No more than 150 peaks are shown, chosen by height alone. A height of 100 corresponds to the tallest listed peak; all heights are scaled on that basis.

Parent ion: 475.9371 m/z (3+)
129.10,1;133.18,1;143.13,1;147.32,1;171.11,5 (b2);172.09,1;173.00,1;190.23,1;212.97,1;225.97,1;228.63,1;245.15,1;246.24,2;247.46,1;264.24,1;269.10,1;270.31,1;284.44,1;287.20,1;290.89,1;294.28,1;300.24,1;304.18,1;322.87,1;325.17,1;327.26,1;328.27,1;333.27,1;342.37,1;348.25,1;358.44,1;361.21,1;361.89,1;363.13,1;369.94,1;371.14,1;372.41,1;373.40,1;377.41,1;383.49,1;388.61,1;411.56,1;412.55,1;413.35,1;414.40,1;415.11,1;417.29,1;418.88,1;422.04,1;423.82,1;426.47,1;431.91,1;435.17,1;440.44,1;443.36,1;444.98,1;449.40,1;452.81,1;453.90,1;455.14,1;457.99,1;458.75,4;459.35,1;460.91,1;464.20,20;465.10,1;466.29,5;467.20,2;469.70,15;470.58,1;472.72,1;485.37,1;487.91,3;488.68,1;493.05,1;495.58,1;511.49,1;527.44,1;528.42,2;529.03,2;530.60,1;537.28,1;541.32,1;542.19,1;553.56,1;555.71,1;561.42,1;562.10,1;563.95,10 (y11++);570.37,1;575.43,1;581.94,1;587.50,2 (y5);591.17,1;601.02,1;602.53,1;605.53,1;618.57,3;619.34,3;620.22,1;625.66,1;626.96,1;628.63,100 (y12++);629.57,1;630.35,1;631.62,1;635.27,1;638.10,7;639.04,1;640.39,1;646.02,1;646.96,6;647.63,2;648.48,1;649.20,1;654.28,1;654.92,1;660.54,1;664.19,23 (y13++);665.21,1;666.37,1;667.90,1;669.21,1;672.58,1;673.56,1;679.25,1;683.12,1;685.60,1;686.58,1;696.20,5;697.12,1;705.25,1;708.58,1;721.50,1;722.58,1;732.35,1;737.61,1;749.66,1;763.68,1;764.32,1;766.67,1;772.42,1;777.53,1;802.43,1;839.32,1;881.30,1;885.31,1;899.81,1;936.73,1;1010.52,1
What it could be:
* VAEAAVIGKPDEVK [confident]
Modified residues: none
Calculated monoisotopic mass: 1424.7875 Da
Precursor error: +1.4 ppm
Explained intensity: 51%
Backbone bonds with an ion: 4 of 13
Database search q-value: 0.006

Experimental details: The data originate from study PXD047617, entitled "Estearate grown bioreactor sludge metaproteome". Enzyme: trypsin. Fragment ions were generated by CID. Fragments were measured at unit resolution, so match them within 0.5 m/z.